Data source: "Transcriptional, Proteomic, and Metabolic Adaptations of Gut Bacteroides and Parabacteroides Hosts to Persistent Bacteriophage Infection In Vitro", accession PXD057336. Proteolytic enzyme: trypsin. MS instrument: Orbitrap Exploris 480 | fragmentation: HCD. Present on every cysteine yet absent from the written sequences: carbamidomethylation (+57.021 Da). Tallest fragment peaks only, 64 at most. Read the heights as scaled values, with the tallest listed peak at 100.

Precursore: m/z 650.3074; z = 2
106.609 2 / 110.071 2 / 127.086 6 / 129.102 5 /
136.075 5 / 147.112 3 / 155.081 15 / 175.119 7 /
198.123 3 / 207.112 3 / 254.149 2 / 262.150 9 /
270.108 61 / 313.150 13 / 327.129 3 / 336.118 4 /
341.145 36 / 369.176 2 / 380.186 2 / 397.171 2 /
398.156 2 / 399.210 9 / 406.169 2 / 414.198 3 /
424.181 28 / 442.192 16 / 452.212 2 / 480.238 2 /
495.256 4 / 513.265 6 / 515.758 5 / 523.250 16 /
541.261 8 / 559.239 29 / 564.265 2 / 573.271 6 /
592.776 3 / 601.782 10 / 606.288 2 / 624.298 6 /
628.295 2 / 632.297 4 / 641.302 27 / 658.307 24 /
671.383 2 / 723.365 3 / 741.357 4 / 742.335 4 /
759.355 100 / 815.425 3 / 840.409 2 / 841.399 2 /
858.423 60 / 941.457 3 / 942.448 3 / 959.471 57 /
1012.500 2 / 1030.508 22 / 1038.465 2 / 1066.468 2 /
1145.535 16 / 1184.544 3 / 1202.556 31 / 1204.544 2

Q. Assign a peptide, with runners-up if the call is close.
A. PGDATVTVCHSR
ID confidence: 99%

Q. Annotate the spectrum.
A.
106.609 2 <?> / 110.071 2 <imm H> / 127.086 6 <a2> / 129.102 5 <?> /
136.075 5 <?> / 147.112 3 <?> / 155.081 15 <b2> / 175.119 7 <y1> /
198.123 3 <?> / 207.112 3 <?> / 254.149 2 <?> / 262.150 9 <y2> /
270.108 61 <b3> / 313.150 13 <a4> / 327.129 3 <?> / 336.118 4 <?> /
341.145 36 <b4> / 369.176 2 <?> / 380.186 2 <y6++> / 397.171 2 <?> /
398.156 2 <?> / 399.210 9 <y3> / 406.169 2 <?> / 414.198 3 <a5> /
424.181 28 <b5-H2O> / 442.192 16 <b5> / 452.212 2 <?> / 480.238 2 <y8++> /
495.256 4 <?> / 513.265 6 <a6> / 515.758 5 <y9++> / 523.250 16 <b6-H2O> /
541.261 8 <b6> / 559.239 29 <y4> / 564.265 2 <y10-H2O++> / 573.271 6 <y10++> /
592.776 3 <y11-H2O++> / 601.782 10 <y11++> / 606.288 2 <?> / 624.298 6 <b7-H2O> /
628.295 2 <?> / 632.297 4 <?> / 641.302 27 <precursor-H2O++> / 658.307 24 <y5> /
671.383 2 <?> / 723.365 3 <b8-H2O> / 741.357 4 <?> / 742.335 4 <y6-NH3> /
759.355 100 <y6> / 815.425 3 <?> / 840.409 2 <y7-H2O> / 841.399 2 <y7-NH3> /
858.423 60 <y7> / 941.457 3 <y8-H2O> / 942.448 3 <y8-NH3> / 959.471 57 <y8> /
1012.500 2 <y9-H2O> / 1030.508 22 <y9> / 1038.465 2 <b10> / 1066.468 2 <?> /
1145.535 16 <y10> / 1184.544 3 <y11-H2O> / 1202.556 31 <y11> / 1204.544 2 <?>

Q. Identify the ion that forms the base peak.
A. Peak m/z 759.355 -> y6: the last 6 residues (TVCHSR), charge 1+.